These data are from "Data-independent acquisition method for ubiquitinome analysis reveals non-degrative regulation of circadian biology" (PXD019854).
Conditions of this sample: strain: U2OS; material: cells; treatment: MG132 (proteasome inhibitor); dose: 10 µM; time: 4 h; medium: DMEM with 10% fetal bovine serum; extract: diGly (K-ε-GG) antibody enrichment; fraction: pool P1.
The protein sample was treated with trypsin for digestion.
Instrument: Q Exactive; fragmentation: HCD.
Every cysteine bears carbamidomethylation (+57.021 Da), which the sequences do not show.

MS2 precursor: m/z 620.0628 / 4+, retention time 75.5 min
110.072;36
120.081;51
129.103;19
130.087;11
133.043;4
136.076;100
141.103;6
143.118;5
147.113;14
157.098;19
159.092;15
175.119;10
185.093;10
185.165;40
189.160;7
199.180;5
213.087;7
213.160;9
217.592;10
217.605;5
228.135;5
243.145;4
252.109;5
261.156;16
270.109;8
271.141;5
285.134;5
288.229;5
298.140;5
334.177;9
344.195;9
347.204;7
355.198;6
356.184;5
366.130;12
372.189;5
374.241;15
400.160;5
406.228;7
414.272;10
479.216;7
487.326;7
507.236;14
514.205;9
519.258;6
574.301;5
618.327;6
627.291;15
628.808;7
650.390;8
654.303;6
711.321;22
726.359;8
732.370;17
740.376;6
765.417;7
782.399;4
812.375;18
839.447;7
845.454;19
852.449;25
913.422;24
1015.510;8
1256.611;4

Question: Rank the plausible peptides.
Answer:
1. VLDFHNLPDGITK[GG]TTGFCATR (confidence 99%)

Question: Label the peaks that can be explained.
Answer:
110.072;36 H immonium
120.081;51 F immonium
129.103;19 unknown
130.087;11 unknown
133.043;4 C(cam) immonium
136.076;100 unknown
141.103;6 unknown
143.118;5 unknown
147.113;14 unknown
157.098;19 unknown
159.092;15 unknown
175.119;10 y1
185.093;10 unknown
185.165;40 a2
189.160;7 unknown
199.180;5 unknown
213.087;7 unknown
213.160;9 b2
217.592;10 unknown
217.605;5 unknown
228.135;5 unknown
243.145;4 unknown
252.109;5 unknown
261.156;16 unknown
270.109;8 int PDG
271.141;5 unknown
285.134;5 unknown
288.229;5 unknown
298.140;5 unknown
334.177;9 unknown
344.195;9 unknown
347.204;7 y3
355.198;6 unknown
356.184;5 unknown
366.130;12 unknown
372.189;5 unknown
374.241;15 unknown
400.160;5 int DFH
406.228;7 unknown
414.272;10 unknown
479.216;7 unknown
487.326;7 unknown
507.236;14 y4
514.205;9 int DFHN
519.258;6 unknown
574.301;5 unknown
618.327;6 unknown
627.291;15 unknown
628.808;7 y10 2+
650.390;8 unknown
654.303;6 y5
711.321;22 y6
726.359;8 b6
732.370;17 unknown
740.376;6 unknown
765.417;7 unknown
782.399;4 unknown
812.375;18 y7
839.447;7 b7
845.454;19 unknown
852.449;25 unknown
913.422;24 y8
1015.510;8 unknown
1256.611;4 y10